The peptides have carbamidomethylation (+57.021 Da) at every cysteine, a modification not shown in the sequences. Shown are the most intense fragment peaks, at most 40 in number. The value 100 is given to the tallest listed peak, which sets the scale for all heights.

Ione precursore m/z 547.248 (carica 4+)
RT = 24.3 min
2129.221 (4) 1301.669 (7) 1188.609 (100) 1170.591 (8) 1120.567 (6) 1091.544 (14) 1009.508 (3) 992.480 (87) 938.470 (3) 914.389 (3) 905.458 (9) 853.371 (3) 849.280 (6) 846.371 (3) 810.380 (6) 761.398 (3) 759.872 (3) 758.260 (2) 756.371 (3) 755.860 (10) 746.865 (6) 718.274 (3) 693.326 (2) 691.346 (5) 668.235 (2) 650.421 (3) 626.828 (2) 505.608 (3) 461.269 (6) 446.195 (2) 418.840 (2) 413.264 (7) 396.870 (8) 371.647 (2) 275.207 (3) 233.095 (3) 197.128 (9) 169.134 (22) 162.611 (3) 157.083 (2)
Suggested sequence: MSTTSCGCLPVSGSYHGEKK, very likely, 90%
Modifications: only the fixed ones; Theoretical neutral mass: 2184.9602 Da; Bonds covered: 9 of 19; Observed mass: 2184.963 Da; Termini: one end was not made by the enzyme; Stretches of unproven order: M1-C6, G7-C8, G13-S14, Y15-H16, G17-E18
Peak assignments:
275.207 y2
461.269 y4
761.398 y6
905.458 y8
992.480 y9
1091.544 y10
1188.609 y11
396.870 y11(3+)
1301.669 y12
759.872 y14(2+)
668.235 b6
1170.591 y11-18
169.134 PV-28 internal
197.128 PV internal

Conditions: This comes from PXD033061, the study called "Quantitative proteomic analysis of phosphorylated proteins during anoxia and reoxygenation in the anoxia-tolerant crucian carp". Taxonomy: Carassius carassius. Digested with trypsin. Which instrument? Q Exactive.